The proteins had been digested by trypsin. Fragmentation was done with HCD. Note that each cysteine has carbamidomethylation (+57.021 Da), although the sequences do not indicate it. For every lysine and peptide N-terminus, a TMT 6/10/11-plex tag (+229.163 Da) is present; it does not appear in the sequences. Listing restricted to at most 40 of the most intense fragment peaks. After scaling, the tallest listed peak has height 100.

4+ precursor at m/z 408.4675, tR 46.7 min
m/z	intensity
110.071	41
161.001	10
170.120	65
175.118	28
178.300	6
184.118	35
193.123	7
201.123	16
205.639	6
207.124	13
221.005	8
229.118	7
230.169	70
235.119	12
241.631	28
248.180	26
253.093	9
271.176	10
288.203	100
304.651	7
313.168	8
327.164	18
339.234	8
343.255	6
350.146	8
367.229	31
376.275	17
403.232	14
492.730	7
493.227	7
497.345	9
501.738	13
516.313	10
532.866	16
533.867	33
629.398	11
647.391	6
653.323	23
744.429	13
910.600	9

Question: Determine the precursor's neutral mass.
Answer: First m/z − 1.00728, then × 4: 1629.841 Da.

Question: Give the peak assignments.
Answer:
110.071	H immonium
175.118	y1
184.118	b1++
201.123	internal-DL-CO
207.124	internal-PH-CO
229.118	internal-DL
230.169	whole tag
235.119	internal-PH
241.631	b2++
253.093	internal-HD
271.176	y2-NH3
288.203	y2
327.164	b4++
339.234	a1
350.146	internal-PHD
367.229	b1
403.232	y3
492.730	b7-H2O++
493.227	b7-NH3++
501.738	b7++
516.313	y4
629.398	y5
653.323	b4
744.429	y6

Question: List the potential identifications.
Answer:
* HN(deam)GNPHDLLDIR | 0.95

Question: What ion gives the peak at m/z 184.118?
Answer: m/z 184.118 is assigned as b1++, that is, the first residue (H), charge 2+.

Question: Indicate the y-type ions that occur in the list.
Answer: y1, y2, y3, y4, y5 and y6.

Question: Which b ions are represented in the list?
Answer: b1, b2, b4 and b7.